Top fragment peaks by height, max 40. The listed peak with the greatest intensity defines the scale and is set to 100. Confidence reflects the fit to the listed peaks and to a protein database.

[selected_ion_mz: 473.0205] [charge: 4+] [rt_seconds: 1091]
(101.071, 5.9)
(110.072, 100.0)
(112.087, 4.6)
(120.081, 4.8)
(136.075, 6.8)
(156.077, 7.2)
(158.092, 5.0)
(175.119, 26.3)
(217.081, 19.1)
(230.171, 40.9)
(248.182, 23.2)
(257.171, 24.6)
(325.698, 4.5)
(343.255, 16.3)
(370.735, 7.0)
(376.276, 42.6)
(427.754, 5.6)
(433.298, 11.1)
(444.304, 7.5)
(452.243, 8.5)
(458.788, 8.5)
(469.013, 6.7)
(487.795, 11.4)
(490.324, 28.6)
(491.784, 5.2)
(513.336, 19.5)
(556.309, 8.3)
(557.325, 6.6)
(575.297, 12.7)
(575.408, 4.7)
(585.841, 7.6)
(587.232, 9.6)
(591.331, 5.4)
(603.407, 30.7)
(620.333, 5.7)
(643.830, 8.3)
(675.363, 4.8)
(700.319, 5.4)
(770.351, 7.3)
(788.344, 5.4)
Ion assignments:
101.071	immonium Q
110.072	immonium H
120.081	immonium F
230.171	whole tag
257.171	y2++
325.698	y3++
343.255	b1
370.735	b4++
376.276	y1
427.754	b5++
490.324	b2
491.784	b6++
513.336	y2
556.309	b7++
575.297	y7++
575.408	a3
603.407	b3
620.333	b8++
643.830	y8++
Sequence: [TMT6plex]-LFIHNQEQHHK[TMT6plex] (high, 99%)
Modifications: a TMT 6/10/11-plex tag on the N-terminus and a TMT 6/10/11-plex tag on K11; Elemental formula: C80[13C]8H135N23[15N]2O21; Monoisotopic mass: 1888.0473 Da; Precursor error: +2.9 ppm; Share of listed intensity explained: 66%; Backbone bonds with an ion: 10 of 10; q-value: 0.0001; Species: Rattus norvegicus; Observed mass: 1888.053 Da; Stretches of unproven order: none

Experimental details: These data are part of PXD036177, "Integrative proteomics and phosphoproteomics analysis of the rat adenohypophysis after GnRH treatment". Sample: Rattus norvegicus. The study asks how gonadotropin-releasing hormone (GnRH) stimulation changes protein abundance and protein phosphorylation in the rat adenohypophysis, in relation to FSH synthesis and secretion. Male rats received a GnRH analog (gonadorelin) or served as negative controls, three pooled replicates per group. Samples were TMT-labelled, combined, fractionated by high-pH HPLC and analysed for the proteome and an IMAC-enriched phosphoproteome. Conditions of this sample: material: adenohypophysis; multiplexed conditions: negative control and GnRH (gonadorelin) treated. The proteins underwent trypsin digestion. The instrument was Q Exactive HF, and the fragmentation method was HCD.